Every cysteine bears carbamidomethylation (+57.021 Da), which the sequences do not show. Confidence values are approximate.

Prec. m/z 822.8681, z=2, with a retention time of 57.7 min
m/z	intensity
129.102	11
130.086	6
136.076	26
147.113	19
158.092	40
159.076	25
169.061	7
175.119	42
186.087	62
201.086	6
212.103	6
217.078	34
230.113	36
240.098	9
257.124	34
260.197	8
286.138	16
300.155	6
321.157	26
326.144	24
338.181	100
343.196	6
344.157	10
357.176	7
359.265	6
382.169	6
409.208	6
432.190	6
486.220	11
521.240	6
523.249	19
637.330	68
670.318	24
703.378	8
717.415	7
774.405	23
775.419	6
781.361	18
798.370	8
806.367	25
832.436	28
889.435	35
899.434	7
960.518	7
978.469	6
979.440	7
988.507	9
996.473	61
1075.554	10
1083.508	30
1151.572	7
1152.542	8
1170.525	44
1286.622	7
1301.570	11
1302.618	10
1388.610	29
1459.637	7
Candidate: NAASMSSPTQFNFDK (99%)
Mods: none; Molecular formula: C70H105N19O25S; Calculated mass: 1643.7250 Da; Precursor error: -2.0 ppm; Backbone bonds with an ion: 12 of 14; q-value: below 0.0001; Order not fixed by the main ion series: N1-A2, F13-D14
Fragment assignments: b2+ 186.087, y8+ 996.473, y10+ 1170.525, a2+ 158.092, internal TQ 230.113, b3+ 257.124, y9+ 1083.508, y12+ 1388.610, internal AS 159.076, y5+ 670.318, b4-H2O+ 326.144, y1+ 147.113, y4+ 523.249, y6-NH3+ 781.361, internal SPT 286.138, y1-H2O+ 129.102, y11+ 1301.570, b4+ 344.157, b3-NH3+ 240.098, y10-H2O+ 1152.542, y6+ 798.370, y7+ 899.434, y8-NH3+ 979.440, b2-NH3+ 169.061, y13+ 1459.637, y3+ 409.208, y8-H2O+ 978.469, internal TQ-H2O 212.103, y1-NH3+ 130.086

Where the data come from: Sample organism: Streptococcus mutans serotype C. Experimental condition: material: cytoplasmic membrane; medium: Terleckyj defined medium; genotype: sfp deletion. Digestion was done with trypsin. Analysis was carried out on Q Exactive HF.